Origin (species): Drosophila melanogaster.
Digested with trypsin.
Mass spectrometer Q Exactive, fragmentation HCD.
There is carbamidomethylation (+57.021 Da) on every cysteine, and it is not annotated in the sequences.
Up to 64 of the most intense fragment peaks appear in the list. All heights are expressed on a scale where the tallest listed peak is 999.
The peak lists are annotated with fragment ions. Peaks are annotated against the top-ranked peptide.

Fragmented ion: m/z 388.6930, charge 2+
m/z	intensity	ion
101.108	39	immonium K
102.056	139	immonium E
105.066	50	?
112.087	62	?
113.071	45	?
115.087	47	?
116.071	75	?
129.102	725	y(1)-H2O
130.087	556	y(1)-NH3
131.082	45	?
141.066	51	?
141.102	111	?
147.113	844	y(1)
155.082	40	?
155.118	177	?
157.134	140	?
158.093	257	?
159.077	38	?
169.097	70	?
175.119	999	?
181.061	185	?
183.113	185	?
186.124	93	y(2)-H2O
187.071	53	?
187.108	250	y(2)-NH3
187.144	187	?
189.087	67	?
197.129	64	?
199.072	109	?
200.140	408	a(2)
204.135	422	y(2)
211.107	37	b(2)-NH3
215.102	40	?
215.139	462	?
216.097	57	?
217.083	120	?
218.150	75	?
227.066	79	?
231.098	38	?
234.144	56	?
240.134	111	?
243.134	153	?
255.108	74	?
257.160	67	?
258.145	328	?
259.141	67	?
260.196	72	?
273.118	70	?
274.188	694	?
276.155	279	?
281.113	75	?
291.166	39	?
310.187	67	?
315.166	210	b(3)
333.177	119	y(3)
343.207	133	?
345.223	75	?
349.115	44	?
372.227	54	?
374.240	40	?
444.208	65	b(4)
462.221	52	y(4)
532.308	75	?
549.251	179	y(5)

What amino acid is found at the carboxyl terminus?
It is lysine (K).

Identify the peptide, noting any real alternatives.
NLSEEGK (prob. 95%)